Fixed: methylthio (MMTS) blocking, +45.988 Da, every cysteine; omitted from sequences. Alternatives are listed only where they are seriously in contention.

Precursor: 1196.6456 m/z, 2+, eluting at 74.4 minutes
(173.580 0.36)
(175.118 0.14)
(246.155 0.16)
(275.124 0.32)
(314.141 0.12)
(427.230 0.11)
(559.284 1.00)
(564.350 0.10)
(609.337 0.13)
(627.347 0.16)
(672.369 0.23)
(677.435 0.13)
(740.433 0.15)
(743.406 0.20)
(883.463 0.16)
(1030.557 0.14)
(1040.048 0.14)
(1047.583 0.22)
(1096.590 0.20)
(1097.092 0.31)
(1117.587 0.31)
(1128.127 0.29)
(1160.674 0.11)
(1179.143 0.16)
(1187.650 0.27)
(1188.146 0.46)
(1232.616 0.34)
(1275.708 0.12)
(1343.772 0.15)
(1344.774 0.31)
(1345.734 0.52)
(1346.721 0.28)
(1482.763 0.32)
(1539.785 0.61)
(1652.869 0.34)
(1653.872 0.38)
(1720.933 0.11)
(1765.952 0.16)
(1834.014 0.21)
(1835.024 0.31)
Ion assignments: y(1) +R (175.118), y(2) +A (246.155), y(5) +PSE (559.284), y(6) +L (672.369), y(7) +A (743.406), y(10) +SSL (1030.557), y(11) +S (1117.587), y(12) +D (1232.616), y(14) +HL (1482.763), y(15) +G (1539.785), y(16) +L (1652.869), y(17) +I (1765.952), y(20)^2+ +GQQ (1040.048), y(21)^2+ +L (1096.590), b(6) (627.347), b(7) +I (740.433), b(11) (1160.674), b(12) +D (1275.708), b(17) (1720.933), b(18) +L (1834.014), b(6)-H2O (609.337), prec-H2O^2+ (1187.650), prec-NH3^2+ (1188.146), internal LGQQ (427.230), y(21)^2+ isotope (1097.092), y(16) isotope (1653.872), b(18) isotope (1835.024)
Proposed sequence: TVLGQQILGHLDSSSLALPSEAR
Posterior probability: 99%
Modified residues: none; Chemical formula: C103H174N30O35; Monoisotopic mass: 2391.2758 Da; Precursor error: +0.4 ppm; Share of listed intensity explained: 70%; Protein's organism: Mus musculus; Order taken from the database: T1-V2, G4-Q6, H10-L11, S14-L16, P19-E21

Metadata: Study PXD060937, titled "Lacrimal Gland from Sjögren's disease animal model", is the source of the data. The sample was sourced from Mus musculus. Conditions of this sample: material: lacrimal gland; strain: NOR/LtJ (NOD-derived); health: Sjögren's disease model (dry eye); time: 38 weeks of age; extract: urea lysate, S-Trap tryptic digest. Protein cleavage by trypsin. Recorded with HCD fragmentation (instrument: Orbitrap Fusion ETD).